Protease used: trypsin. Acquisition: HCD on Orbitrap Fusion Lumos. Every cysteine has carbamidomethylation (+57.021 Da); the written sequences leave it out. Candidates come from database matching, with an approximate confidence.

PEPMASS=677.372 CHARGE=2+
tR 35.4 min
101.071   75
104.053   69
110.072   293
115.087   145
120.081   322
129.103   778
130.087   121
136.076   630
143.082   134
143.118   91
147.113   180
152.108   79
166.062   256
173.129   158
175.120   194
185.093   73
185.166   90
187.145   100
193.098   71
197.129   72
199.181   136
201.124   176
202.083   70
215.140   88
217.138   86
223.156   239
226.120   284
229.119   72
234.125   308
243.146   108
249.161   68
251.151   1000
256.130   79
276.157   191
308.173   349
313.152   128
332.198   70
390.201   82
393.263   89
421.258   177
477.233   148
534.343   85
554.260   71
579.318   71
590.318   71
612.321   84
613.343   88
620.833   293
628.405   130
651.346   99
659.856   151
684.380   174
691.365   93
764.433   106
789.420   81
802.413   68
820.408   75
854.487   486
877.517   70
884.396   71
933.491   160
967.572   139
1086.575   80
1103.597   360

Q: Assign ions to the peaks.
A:
y2 +KE: 276.157
y3 +N: 390.201
y4 +S: 477.233
y5 +L: 590.318
y6 +T: 691.365
y7 +E: 820.408
y8 +L: 933.491
y10 +GI: 1103.597
y11++ +H: 620.833
b2 +LH: 251.151
b3 +G: 308.173
b4 +I: 421.258
b5 +L: 534.343
b6++ +E: 332.198
b7 +T: 764.433
b8 +L: 877.517
y10-NH3: 1086.575
y11-NH3++: 612.321
a2: 223.156
a4: 393.263
Imm-H: 110.072

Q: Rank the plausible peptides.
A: LHGILETLSNKE, 0.99

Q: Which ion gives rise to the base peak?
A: Ion b2 is the peak at m/z 251.151: the first 2 residues (LH), charge 1+.